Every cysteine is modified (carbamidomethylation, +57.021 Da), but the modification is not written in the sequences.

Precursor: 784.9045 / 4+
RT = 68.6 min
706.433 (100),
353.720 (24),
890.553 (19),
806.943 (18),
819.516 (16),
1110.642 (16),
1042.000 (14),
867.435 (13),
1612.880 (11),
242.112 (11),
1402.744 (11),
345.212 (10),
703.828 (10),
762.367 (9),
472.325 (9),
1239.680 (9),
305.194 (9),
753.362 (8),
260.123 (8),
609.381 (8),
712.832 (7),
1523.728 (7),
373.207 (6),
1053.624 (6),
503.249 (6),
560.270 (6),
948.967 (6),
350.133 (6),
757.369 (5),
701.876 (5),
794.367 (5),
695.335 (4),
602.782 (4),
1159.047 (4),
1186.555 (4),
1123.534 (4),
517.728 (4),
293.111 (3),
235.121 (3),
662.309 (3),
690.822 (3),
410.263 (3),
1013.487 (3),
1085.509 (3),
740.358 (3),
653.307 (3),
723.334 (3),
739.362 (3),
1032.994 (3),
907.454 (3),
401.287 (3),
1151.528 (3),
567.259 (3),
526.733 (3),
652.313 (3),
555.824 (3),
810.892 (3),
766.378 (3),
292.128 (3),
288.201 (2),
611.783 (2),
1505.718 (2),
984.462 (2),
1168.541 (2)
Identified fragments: 288.20 is y2, 292.13 is GYA internal, 293.11 is YE internal, 305.19 is y5²⁺, 350.13 is YEG internal, 353.72 is y6²⁺, 401.29 is y3, 410.26 is y7²⁺, 472.33 is y4, 503.25 is PIYE internal, 555.82 is y10²⁺, 560.27 is PIYEG internal, 609.38 is y5, 701.88 is y12²⁺, 706.43 is y6, 723.33 is PIYEGY internal, 806.94 is y14²⁺, 819.52 is y7, 890.55 is y8, 1053.62 is y9, 1110.64 is y10, 1239.68 is y11, 1402.74 is y12, 1612.88 is y14
Proposed sequence: (ac)-TGIVMDSGDGVTHIVPIYEGYALPHAILR
Confidence: 90%
Mods: acetylation on the N-terminus | Monoisotopic mass: 3135.6063 Da | Matched intensity: 60% | Protein match: Beta-actin-like protein 2 (ACTBL2, Q562R1) | Residues: 150-178 | Taxon: Homo sapiens | Neutral mass: 3135.589 Da

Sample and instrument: Taxonomy: Homo sapiens. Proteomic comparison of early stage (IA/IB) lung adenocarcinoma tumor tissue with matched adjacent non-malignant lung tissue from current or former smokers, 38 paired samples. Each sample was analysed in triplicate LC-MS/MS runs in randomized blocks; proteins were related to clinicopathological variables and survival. Precursors were fragmented using HCD.